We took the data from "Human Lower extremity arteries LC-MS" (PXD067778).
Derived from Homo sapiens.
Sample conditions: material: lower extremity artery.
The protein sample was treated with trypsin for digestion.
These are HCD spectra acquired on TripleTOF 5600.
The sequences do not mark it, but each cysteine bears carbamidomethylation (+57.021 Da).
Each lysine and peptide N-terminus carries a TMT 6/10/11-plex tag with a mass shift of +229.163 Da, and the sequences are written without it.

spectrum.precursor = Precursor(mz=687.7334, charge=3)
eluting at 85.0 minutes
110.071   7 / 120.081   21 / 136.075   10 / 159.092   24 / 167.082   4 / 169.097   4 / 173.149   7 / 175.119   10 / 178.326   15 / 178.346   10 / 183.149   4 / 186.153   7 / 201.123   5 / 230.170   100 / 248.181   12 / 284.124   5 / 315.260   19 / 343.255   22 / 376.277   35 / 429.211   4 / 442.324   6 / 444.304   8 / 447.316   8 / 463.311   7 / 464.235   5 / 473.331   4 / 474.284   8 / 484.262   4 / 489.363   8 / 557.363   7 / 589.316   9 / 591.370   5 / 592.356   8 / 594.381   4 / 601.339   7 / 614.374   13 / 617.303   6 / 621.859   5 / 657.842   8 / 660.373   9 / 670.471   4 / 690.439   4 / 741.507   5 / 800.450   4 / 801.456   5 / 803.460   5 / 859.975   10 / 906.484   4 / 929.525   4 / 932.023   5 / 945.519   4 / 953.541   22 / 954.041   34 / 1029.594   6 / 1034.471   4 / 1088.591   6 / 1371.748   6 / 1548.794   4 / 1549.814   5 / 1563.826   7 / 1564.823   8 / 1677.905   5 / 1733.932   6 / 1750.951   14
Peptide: no confident match